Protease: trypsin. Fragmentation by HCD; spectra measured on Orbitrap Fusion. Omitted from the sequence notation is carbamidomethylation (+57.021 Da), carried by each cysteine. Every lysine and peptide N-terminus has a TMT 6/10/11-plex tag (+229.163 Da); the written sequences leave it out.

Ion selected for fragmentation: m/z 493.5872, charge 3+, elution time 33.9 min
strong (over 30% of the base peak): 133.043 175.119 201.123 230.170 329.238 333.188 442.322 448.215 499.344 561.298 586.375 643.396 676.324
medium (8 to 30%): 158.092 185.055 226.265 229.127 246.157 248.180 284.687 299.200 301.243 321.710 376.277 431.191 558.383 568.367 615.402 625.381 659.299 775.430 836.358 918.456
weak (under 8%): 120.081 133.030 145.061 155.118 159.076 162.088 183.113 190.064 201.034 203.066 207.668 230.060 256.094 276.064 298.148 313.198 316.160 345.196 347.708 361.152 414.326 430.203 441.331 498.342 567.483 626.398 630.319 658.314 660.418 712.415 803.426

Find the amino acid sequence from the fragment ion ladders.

The precursor ion at m/z 493.5872 carries charge 3+, so its neutral mass is 1477.740 Da.

Take water plus a proton (19.018) as the start and read the y series from the C-terminus:
y1 175.119: +156.101 = R
y2 246.157: +71.038 = A
y3 333.188: +87.031 = S
y4 448.215: +115.027 = D
y5 561.298: +113.083 = L/I
y6 676.324: +115.026 = tentatively D
y7 836.358: +160.034 = C(+57.02)
Last y ion to MH+: 642.39 = an open gap

b-ion ladder, read starting at the N-terminus, from a single proton (1.007):
b1 329.238: +328.231 = V with the terminal +229.16
b2 442.322: +113.084 = L/I
b3 499.344: +57.022 = G
b4 586.375: +87.031 = S
b5 643.396: +57.021 = G
b6 803.426: +160.030 = C(+57.02)
b7 918.456: +115.030 = tentatively D

These singly charged ions give only part of the sequence: VLGSGC<115.030>LDSAR. Each L may be isoleucine.

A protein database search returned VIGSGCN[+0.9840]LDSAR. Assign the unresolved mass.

115.030 Da is N[+0.9840], whose residues add up to 115.027.
Its calculated mass is 1477.740 Da, and the precursor gives 1477.740.

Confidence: 99%
Annotation: 175.119 y1; 246.157 y2; 333.188 y3; 448.215 y4; 561.298 y5; 676.324 y6; 836.358 y7; 329.238 b1; 442.322 b2; 499.344 b3; 586.375 b4; 643.396 b5; 803.426 b6; 918.456 b7; 158.092 y1-17; 229.127 y2-17; 316.160 y3-17; 430.203 y4-18; 431.191 y4-17; 658.314 y6-18; 659.299 y6-17; 568.367 b4-18; 625.381 b5-18; 301.243 a1; 414.326 a2; 558.383 a4; 615.402 a5; 775.430 a6; 145.061 int GS; 159.076 int SA; 185.055 int DS-18; 203.066 int DS; 276.064 int CN[+0.9840]; 133.043 imm C(cam); 230.170 tag ion